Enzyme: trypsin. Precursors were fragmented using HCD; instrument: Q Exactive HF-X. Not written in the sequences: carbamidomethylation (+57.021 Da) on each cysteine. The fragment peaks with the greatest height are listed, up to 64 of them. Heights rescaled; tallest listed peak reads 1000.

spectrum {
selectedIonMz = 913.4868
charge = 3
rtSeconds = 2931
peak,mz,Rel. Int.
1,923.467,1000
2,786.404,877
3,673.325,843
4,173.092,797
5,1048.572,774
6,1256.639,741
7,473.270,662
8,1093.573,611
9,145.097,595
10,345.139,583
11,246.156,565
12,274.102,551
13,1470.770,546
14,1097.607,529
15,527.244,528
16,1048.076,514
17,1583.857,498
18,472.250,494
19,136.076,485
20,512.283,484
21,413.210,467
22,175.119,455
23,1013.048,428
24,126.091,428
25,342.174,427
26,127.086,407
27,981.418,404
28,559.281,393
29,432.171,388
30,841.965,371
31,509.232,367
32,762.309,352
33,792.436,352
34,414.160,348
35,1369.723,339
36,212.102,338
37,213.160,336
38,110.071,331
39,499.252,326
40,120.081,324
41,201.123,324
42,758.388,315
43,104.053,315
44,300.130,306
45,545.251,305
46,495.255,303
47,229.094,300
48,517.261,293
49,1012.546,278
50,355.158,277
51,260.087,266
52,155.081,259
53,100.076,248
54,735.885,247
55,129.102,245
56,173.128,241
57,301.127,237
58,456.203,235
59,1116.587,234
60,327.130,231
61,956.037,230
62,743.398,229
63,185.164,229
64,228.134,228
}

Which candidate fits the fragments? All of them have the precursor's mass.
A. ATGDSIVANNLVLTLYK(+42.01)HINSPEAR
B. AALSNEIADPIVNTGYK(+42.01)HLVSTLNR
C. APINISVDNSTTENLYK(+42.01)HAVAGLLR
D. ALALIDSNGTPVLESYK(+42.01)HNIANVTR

A = ATGDSIVANNLVLTLYK(+42.01)HINSPEAR. The number of matched b and y ions is 22 for A, 1 for B, 1 for C and 1 for D.

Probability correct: 99%
Fragment annotation:
110.071 → immonium H
126.091 → immonium K(ac)-NH3
136.076 → immonium Y
145.097 → a2
155.081 → b2-H2O
173.092 → b2
173.128 → int(SI-CO)
175.119 → y1
185.164 → int(IV-CO)
201.123 → int(SI)
212.102 → b3-H2O
213.160 → int(IV)
228.134 → int(NL)
229.094 → int(NN)
246.156 → y2
260.087 → int(GDS)
274.102 → int(TGD)
300.130 → int(ANN)
327.130 → b4-H2O
342.174 → int(NNL)
345.139 → b4
413.210 → int(ANNL)
414.160 → b5-H2O
432.171 → b5
472.250 → y4
517.261 → a6
527.244 → b6-H2O
545.251 → b6
559.281 → y5
673.325 → y6
735.885 → y12++
786.404 → y7
792.436 → y13++
841.965 → y14++
923.467 → y8
1012.546 → y17++
1013.048 → y17++ 13C
1048.076 → y18++
1048.572 → y18++ 13C
1093.573 → y9
1097.607 → y19++
1256.639 → y10
1369.723 → b14
1470.770 → y12
1583.857 → y13